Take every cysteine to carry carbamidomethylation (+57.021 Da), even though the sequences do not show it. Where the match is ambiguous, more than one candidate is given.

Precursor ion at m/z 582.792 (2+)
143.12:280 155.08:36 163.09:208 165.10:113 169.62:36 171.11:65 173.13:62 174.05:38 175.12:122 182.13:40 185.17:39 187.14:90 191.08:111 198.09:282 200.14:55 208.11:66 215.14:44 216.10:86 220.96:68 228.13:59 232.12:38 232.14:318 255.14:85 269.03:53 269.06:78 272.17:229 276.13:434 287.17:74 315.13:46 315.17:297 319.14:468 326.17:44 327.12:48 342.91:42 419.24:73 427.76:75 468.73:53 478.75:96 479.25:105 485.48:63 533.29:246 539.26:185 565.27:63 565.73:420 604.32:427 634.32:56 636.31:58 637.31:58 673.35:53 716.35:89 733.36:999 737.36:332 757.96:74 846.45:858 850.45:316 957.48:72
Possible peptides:
1. [+43.0058]-FQIEANFPR | 99%
Elemental formula: C53H77N15O15 | Calculated monoisotopic mass: 1163.5724 Da | Bonds covered: 8 of 8 | From protein: FAS-associated factor 2 (FAF2, Q96CS3) | Location: 401-409 | Species: Homo sapiens | Observed mass: 1163.569 Da | Residues whose order the peaks leave open: none
Peak identities:
175.12  y1
272.17  y2
419.24  y3
533.29  y4
604.32  y5
733.36  y6
846.45  y7
191.08  b1
319.14  b2
255.14  y2-NH3
716.35  y6-NH3
957.48  y8-NH3
478.75  y8-H2O^2
479.25  y8-NH3^2
163.09  a1

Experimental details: The sample comes from Homo sapiens. Sample details: strain: NB4; material: cells; medium: RPMI-1640; method: label-free nanoLC-MS/MS, Q Exactive, Top10 HCD. Protease: trypsin. Fragmentation technique: HCD.